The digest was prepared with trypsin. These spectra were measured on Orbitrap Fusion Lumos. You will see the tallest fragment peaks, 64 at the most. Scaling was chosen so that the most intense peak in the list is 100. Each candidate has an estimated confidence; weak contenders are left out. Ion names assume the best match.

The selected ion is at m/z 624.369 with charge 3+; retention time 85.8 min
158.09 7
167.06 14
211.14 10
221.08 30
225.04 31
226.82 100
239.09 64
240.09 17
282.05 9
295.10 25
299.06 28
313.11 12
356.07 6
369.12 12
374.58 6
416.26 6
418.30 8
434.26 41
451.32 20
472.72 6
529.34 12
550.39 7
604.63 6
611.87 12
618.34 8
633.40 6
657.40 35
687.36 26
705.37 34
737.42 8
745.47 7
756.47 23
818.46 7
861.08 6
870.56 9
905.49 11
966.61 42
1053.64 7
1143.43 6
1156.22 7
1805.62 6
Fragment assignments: y4 416.26; y5 +L 529.34; y6 +Q 657.40; y7 +V 756.47; y9 +PL 966.61; y10 +S 1053.64; b1 +(+304.21)-Q(+0.98) 434.26; b3 +PS 618.34; b4 +S 705.37; b5 +L 818.46; b6 +S 905.49; y1-NH3 158.09; b4-H2O 687.36
Peptide: (+304.21)-Q(+0.98)PSSLSPLVQLAGIR
Confidence: 0.99
Modified residues: a TMTpro tag on the N-terminus and deamidation on Q1
Molecular formula: C77[13C]7H144N20[15N]2O25
Calculated mass: 1870.0849 Da
Cleavages seen: 9 of 14
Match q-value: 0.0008
Residues whose order the peaks leave open: P2-S3, P7-L8, A12-R15